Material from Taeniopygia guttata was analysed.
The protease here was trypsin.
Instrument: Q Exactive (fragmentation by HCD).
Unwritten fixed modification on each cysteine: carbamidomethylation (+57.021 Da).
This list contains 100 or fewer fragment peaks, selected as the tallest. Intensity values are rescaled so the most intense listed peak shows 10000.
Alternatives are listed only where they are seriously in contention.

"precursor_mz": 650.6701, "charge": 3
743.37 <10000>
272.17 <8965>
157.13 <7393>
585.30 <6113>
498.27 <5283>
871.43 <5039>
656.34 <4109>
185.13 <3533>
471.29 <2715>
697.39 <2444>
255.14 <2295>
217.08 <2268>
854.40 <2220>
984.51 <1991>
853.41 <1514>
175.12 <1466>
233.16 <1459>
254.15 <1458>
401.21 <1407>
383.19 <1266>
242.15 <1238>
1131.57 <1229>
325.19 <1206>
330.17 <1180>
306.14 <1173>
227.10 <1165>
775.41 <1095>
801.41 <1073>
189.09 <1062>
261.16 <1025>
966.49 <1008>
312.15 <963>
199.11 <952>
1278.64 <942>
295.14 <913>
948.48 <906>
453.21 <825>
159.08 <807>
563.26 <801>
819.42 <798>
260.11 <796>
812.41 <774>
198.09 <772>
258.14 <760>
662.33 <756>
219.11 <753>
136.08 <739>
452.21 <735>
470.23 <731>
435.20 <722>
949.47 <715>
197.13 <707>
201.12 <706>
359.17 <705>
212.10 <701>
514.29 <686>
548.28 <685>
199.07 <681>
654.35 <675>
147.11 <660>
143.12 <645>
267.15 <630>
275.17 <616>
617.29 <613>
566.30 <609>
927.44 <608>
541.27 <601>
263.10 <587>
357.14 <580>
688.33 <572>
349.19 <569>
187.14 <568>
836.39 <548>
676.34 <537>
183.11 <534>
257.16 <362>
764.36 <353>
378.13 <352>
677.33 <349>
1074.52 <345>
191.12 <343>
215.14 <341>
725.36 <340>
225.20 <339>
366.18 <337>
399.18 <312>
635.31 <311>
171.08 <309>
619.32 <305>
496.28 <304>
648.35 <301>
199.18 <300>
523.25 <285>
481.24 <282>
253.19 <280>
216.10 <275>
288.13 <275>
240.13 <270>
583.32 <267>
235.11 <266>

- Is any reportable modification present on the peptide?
  Modifications to report: none.

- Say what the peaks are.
  157.13 a2
159.08 internal SA
175.12 y1
183.11 internal LS-H2O
185.13 b2
189.09 internal SE-CO
191.12 internal AF-CO
198.09 internal QS-H2O
199.07 internal SE-H2O
199.11 internal PE-CO
201.12 internal LS
216.10 internal QS
217.08 internal SE
219.11 internal AF
227.10 internal PE
233.16 internal FL-CO
242.15 internal LQ
254.15 b3-H2O
255.14 y2-NH3
261.16 internal FL
267.15 internal FF-CO
272.17 y2
288.13 internal SAF-H2O
295.14 internal FF
306.14 internal SAF
312.15 internal LSE-H2O
330.17 internal LSE
366.18 internal AFF
383.19 b4-H2O
453.21 internal SAFF
481.24 y4-NH3
496.28 b5-H2O
498.27 y4
514.29 b5
566.30 y10^2
585.30 y5
654.35 b7-H2O
656.34 y6
725.36 y7-H2O
743.37 y7
801.41 b8-H2O
819.42 b8
853.41 y8-H2O
854.40 y8-NH3
871.43 y8
948.48 b9-H2O
966.49 b9
984.51 y9
1131.57 y10
1278.64 y11

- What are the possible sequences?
  ALSELSAFFLQSASPEPR [firm, 99%]

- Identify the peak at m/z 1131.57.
  You are looking at y10 at m/z 1131.57, which corresponds to the last 10 residues (FLQSASPEPR), charge 1+.

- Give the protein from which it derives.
  Inosine triphosphate pyrophosphatase (ITPA, B5FZM9), residues 180 to 197.

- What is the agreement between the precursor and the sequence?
  Computed m/z 650.6704, giving -0.5 ppm error.